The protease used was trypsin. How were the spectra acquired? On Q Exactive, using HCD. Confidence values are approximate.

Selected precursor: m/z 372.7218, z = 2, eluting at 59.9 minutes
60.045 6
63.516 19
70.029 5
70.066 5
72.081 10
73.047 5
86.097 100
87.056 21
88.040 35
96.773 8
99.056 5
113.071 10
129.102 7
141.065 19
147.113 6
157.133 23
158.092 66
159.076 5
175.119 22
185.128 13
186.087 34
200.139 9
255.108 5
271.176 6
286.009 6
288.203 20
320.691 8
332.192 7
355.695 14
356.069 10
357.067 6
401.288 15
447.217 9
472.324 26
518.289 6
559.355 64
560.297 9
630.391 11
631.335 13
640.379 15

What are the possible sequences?
NASAIIR
Confidence: 0.99

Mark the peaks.
60.045 imm S
86.097 imm L/I
87.056 a1
141.065 AS-H2O internal
157.133 AI-CO internal
158.092 a2
159.076 AS internal
175.119 y1
185.128 AI internal
186.087 b2
255.108 b3-H2O
271.176 y2-NH3
288.203 y2
401.288 y3
472.324 y4
559.355 y5
630.391 y6

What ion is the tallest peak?
For m/z 86.097, the assignment is imm L/I: the immonium ion of leucine or isoleucine.